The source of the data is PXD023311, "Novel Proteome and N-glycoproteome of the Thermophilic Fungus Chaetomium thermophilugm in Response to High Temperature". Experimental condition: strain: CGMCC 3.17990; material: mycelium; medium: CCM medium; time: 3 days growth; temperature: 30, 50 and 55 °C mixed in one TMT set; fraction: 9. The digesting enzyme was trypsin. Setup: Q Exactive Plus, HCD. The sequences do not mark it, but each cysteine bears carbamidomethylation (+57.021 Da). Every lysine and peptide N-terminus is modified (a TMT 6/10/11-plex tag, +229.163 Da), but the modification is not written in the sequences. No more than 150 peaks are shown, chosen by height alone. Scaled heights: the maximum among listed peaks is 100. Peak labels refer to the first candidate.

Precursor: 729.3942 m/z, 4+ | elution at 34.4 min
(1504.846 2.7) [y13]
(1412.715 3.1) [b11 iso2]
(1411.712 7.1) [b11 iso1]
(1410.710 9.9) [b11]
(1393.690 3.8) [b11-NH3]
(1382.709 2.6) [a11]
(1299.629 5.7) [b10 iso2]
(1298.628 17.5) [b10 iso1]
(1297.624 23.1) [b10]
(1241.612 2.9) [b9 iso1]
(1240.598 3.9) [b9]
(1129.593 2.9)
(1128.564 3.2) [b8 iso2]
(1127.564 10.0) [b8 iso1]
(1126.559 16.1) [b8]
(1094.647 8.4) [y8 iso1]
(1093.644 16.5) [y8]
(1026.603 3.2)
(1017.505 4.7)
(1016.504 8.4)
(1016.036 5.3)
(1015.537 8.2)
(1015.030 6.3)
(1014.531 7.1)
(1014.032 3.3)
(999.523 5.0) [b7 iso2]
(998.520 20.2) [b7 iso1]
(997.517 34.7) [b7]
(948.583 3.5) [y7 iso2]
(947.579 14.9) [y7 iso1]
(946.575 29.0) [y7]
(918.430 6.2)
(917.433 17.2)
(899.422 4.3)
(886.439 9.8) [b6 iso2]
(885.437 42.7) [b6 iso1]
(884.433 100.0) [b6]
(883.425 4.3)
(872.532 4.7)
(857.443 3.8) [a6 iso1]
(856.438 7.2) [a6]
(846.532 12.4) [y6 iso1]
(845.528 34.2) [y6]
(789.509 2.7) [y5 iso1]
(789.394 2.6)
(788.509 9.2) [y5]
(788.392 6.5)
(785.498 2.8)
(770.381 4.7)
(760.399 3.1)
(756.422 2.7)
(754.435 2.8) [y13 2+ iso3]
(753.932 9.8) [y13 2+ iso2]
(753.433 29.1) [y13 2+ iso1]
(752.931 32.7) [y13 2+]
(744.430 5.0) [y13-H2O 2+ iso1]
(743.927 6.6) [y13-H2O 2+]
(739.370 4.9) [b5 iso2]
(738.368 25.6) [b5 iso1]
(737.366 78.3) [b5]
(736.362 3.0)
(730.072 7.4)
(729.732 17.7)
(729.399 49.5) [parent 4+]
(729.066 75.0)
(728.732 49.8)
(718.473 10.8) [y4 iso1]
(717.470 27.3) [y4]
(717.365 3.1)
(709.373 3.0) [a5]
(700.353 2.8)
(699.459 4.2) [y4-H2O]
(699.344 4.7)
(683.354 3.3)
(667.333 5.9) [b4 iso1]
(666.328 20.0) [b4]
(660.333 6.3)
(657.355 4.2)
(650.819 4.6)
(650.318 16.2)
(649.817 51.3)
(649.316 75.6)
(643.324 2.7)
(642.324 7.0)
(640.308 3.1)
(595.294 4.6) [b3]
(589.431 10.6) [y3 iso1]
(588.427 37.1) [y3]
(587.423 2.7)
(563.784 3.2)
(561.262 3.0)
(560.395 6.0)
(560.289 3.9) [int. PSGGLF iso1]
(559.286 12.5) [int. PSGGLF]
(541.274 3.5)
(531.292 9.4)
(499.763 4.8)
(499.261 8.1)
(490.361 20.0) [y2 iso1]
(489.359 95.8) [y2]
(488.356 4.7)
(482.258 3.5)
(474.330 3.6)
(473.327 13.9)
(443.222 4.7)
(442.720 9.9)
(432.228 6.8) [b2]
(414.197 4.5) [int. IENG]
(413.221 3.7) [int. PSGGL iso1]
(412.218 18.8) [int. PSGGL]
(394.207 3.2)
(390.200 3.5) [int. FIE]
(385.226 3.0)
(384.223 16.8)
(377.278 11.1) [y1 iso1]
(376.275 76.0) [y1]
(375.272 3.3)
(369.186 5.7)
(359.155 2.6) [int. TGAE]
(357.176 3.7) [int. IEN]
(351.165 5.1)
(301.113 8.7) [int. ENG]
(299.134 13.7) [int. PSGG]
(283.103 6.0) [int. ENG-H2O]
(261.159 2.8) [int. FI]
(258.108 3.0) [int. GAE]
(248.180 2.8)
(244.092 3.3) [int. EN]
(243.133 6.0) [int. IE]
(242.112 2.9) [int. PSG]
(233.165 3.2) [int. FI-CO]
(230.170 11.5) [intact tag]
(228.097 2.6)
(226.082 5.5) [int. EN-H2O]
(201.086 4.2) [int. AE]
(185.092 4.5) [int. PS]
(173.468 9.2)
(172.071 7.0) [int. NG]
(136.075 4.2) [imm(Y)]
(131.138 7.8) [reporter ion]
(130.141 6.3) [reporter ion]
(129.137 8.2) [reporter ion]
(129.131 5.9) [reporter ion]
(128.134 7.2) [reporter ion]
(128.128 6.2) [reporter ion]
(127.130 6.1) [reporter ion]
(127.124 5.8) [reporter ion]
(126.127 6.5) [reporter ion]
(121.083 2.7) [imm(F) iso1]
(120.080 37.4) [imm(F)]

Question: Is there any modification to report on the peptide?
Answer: No.

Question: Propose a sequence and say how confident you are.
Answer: SDYAAFIENGIPSGGLFTGAEVLK, probability 99%

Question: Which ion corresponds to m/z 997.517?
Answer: Ion b7 is the peak at m/z 997.517: the first 7 residues (SDYAAFI), charge 1+.